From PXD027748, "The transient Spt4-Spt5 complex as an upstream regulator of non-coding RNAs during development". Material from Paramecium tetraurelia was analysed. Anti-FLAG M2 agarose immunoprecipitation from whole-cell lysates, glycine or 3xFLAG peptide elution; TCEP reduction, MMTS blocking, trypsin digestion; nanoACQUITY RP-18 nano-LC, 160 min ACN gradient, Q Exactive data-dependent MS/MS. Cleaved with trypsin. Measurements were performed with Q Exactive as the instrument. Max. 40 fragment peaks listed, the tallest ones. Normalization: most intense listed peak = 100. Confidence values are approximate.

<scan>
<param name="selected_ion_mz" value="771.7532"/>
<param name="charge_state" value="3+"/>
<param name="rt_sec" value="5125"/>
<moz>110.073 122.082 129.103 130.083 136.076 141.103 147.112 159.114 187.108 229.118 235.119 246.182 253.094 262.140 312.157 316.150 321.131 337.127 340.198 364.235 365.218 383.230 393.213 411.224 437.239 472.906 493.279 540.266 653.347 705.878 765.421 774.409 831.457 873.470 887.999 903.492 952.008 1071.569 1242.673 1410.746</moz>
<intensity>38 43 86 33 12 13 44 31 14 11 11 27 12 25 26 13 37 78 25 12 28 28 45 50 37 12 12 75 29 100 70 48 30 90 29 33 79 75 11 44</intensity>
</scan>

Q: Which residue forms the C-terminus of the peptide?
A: Lysine, K.

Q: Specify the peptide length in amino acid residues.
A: Residue count: 21.

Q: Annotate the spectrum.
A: 110.07 -> imm. H; 129.10 -> y1-H2O; 147.11 -> y1; 159.11 -> int. SV-CO; 187.11 -> int. SV; 229.12 -> int. VE; 235.12 -> int. HP; 246.18 -> y2; 312.16 -> b3; 316.15 -> int. SVE; 340.20 -> int. PNK; 364.24 -> int. LLH; 383.23 -> a4; 393.21 -> b4-H2O; 411.22 -> b4; 437.24 -> y8²⁺; 493.28 -> int. ELLH; 540.27 -> b5; 653.35 -> b6; 705.88 -> y13²⁺; 765.42 -> y14-H2O²⁺; 774.41 -> y14²⁺; 873.47 -> y8; 903.49 -> b8; 952.01 -> y17²⁺; 1071.57 -> y10; 1242.67 -> b11; 1410.75 -> y13

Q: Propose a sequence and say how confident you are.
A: (pyro)-QLSVELLHPNKPTPSQESVVK (0.99)

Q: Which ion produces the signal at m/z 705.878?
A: At m/z 705.878 the ion is y13²⁺, which denotes the last 13 residues (PNKPTPSQESVVK), charge 2+.

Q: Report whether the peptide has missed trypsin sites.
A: There are none.